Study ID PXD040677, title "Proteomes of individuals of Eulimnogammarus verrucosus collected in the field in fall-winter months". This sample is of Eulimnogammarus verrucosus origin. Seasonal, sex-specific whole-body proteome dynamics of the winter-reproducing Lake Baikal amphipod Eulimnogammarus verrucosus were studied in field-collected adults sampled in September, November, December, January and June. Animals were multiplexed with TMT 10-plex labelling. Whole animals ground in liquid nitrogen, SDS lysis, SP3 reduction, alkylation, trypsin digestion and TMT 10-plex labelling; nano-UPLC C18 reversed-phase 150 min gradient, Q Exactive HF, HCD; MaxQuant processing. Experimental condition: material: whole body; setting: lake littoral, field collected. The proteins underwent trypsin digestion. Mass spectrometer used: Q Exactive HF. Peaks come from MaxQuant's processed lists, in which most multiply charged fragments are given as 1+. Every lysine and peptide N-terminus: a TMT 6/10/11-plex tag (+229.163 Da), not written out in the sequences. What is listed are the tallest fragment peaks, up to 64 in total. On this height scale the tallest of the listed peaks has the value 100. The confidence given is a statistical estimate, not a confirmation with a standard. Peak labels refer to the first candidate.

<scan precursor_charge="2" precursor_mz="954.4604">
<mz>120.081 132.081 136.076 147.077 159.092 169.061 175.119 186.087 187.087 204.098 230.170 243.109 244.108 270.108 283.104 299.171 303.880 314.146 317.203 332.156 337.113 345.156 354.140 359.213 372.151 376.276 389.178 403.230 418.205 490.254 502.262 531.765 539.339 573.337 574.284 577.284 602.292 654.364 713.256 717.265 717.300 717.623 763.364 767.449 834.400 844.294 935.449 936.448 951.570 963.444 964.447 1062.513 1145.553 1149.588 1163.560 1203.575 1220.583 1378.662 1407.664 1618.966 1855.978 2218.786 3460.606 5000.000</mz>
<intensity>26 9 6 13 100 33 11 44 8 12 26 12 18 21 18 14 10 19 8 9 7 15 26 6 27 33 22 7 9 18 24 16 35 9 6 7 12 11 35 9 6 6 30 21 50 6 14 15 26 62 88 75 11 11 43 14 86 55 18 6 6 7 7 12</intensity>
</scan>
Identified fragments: 1145.553 y11 | 359.213 b1 +E | 490.254 b2 +M | 577.284 b3 +S | 763.364 b4 +W | 1062.513 b7 +IAD | 1163.560 b8 +T | 120.081 Imm-F | 159.092 Imm-W | 230.170 intact tag
Rank 1: EMSWIADTFANTVGH
Conf.: 60%
Next best: nothing close